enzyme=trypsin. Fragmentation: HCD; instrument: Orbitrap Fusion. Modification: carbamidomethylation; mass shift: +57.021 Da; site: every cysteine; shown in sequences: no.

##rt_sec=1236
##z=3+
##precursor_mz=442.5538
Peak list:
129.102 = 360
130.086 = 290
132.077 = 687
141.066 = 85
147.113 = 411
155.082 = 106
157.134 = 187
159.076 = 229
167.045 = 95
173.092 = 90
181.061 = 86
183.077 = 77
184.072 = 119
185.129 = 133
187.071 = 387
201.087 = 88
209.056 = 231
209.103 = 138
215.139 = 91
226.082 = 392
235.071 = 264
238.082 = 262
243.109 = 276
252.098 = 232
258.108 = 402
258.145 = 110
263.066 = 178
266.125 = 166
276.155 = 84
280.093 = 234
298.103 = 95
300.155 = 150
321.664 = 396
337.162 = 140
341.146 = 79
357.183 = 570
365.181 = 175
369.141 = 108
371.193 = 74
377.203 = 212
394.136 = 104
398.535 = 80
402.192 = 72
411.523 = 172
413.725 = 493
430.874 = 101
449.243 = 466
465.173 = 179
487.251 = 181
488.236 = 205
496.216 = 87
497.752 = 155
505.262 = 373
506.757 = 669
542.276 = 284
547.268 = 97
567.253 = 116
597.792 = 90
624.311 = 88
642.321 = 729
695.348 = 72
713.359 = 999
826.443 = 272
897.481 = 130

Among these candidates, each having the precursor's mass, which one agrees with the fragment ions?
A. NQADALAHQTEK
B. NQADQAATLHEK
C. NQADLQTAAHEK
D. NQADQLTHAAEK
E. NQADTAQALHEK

Candidate A. Number of matched b and y ions: 15 for A, 7 for B, 7 for C, 7 for D and 7 for E.

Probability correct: 99%
Explained peaks: 713.359: y6, 642.321: y5, 506.757: y9^2+, 357.183: y6^2+, 413.725: y7^2+, 449.243: y8^2+, 147.113: y1, 258.108: ADA internal, 321.664: y5^2+, 226.082: b2-17, 187.071: AD internal, 505.262: y4, 129.102: y1-18, 130.086: y1-17, 542.276: y10^2+, 243.109: b2, 826.443: y7, 159.076: AD-28 internal, 377.203: y3, 488.236: y4-17, 157.134: AL-28 internal, 487.251: y4-18, 266.125: HQ internal, 497.752: y9-18^2+, 300.155: DAL internal, 337.162: AHQ internal, 209.103: AH internal, 185.129: AL internal, 897.481: y8, 258.145: y2-18, 597.792: y11-17^2+, 624.311: y5-18, 496.216: HQTE internal, 276.155: y2, 371.193: ADAL internal, 402.192: b8-18^2+, 695.348: y6-18